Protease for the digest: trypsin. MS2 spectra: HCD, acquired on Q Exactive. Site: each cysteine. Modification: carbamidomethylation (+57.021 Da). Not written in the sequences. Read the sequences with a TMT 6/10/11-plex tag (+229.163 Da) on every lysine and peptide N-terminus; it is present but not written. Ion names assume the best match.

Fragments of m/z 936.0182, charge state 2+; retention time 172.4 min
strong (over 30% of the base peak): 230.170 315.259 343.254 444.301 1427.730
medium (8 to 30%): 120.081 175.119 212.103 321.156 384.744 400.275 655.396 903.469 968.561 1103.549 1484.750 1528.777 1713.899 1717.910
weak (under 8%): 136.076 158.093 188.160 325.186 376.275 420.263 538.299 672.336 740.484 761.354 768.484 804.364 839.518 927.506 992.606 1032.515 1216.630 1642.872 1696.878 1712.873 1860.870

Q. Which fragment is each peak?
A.
| m/z | ion |
|---|---|
| 175.119 | y1 |
| 538.299 | y4 |
| 903.469 | y7 |
| 1032.515 | y8 |
| 1103.549 | y9 |
| 1216.630 | y10 |
| 1427.730 | y12 |
| 1528.777 | y13 |
| 343.254 | b1 |
| 444.301 | b2 |
| 655.396 | b4 |
| 768.484 | b5 |
| 839.518 | b6 |
| 968.561 | b7 |
| 158.093 | y1-NH3 |
| 321.156 | y2-NH3 |
| 315.259 | a1 |
| 740.484 | a5 |
| 927.506 | precursor-NH3++ |
| 212.103 | PN internal |
| 325.186 | PNL internal |
| 672.336 | PNLAEF internal |
| 120.081 | immonium F |
| 136.076 | immonium Y |
| 230.170 | intact tag |

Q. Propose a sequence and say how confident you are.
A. ITPNLAEFAFSLYR
Chance of being right: 0.99

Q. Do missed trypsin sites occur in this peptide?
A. Missed cleavages: none.